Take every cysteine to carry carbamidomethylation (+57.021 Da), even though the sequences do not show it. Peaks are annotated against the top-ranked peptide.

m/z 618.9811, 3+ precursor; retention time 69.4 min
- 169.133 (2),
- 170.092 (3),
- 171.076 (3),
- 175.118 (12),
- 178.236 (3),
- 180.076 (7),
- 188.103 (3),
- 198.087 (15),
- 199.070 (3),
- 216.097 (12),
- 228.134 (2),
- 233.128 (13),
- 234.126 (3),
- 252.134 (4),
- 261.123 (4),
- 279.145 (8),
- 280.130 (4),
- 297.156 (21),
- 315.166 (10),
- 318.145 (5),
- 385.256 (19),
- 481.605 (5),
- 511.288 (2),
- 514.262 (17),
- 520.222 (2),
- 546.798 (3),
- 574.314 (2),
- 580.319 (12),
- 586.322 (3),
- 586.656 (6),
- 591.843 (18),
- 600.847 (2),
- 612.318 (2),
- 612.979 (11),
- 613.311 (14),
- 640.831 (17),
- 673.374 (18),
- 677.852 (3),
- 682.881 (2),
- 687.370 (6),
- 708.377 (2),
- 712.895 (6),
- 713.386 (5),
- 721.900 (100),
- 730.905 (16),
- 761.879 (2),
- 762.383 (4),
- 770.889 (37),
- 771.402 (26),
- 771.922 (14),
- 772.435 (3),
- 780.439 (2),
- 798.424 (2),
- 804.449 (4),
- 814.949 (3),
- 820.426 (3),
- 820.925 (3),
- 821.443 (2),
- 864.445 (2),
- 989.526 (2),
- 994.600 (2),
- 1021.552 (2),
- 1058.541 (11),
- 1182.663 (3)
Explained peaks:
175.12 → y1 +R
385.26 → y3 +PL
821.44 → y6 +IRS[+79.9663]
1021.55 → y8 +TV
511.29 → y8²⁺
546.80 → y9²⁺ +A
612.32 → y10²⁺ +M
640.83 → y11²⁺ +G
770.89 → y13²⁺ +PY
514.26 → y13³⁺
820.43 → y14²⁺ +V
216.10 → b2 +QS
315.17 → b3 +V
994.60 → y9-H3PO4
1182.66 → y11-H3PO4
591.84 → y11-H3PO4²⁺
673.37 → y12-H3PO4²⁺
721.90 → y13-H3PO4²⁺
761.88 → y13-H2O²⁺
762.38 → y13-NH3²⁺
814.95 → y15-H3PO4²⁺
198.09 → b2-H2O
199.07 → b2-NH3
297.16 → b3-H2O
188.10 → a2
586.32 → p-H3PO4³⁺
612.98 → p-H2O³⁺
613.31 → p-NH3³⁺
233.13 → int PY-CO
261.12 → int PY
318.15 → int PYG
520.22 → int PYGMA
820.93 → y14²⁺ M+1
Sequences that fit: {"QSVPYGMATVIRS[+79.9663]PLR": "very likely, 95%"}
Modifications: phosphorylation on S13
Chemical formula: C78H132N23O25PS
Calculated monoisotopic mass: 1853.9223 Da
Precursor mass error: -0.4 ppm
Backbone bonds with an ion: 9 of 15
Protein's organism: Mus musculus
Observed mass: 1853.921 Da
Order taken from the database: Q1-S2, P4-Y5, T9-V10, I11-S13, P14-L15

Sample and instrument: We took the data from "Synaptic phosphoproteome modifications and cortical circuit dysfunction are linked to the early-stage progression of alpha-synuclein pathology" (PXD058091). Origin (species): Mus musculus. Conditions of this sample: strain: C57; material: sensorimotor cortex homogenate; treatment: alpha-synuclein preformed fibrils; time: 3 months post-injection; extract: phosphopeptide enrichment (PolyMAC). Proteins were digested with trypsin. Instrument and fragmentation method: Orbitrap Fusion Lumos, HCD.